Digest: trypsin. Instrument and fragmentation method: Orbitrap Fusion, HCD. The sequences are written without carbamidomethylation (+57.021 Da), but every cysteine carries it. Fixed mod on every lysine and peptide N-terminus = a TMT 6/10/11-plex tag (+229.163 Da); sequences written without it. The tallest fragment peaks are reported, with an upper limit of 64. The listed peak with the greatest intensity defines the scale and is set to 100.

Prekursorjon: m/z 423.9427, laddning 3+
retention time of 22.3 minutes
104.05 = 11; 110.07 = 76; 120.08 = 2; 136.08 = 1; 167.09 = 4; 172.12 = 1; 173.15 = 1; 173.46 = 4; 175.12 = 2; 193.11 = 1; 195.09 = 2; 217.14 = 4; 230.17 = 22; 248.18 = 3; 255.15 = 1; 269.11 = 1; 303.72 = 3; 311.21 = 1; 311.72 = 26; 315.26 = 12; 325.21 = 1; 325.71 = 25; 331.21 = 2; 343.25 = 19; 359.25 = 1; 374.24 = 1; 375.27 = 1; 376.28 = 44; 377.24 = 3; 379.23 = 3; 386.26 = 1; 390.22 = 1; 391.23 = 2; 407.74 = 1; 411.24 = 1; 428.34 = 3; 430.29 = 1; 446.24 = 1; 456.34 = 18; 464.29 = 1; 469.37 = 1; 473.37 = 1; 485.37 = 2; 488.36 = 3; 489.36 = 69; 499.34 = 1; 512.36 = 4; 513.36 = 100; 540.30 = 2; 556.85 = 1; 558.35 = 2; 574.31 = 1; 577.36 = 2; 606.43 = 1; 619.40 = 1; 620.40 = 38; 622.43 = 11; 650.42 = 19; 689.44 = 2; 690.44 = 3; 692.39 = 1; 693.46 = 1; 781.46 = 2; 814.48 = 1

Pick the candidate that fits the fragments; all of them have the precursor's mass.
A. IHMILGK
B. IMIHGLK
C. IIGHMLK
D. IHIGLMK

C (IIGHMLK). Matched b and y ions per candidate: 3 for A, 6 for B, 14 for C and 6 for D.

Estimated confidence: secure, 99%
Interpreted peaks:
376.28 y1
489.36 y2
620.40 y3
379.23 y4++
814.48 y5
407.74 y5++
464.29 y6++
343.25 b1
456.34 b2
513.36 b3
650.42 b4
325.71 b4++
781.46 b5
391.23 b5++
359.25 y1-NH3
315.26 a1
428.34 a2
485.37 a3
622.43 a4
167.09 GH-CO internal
195.09 GH internal
269.11 HM internal
104.05 M immonium
110.07 H immonium
230.17 tag ion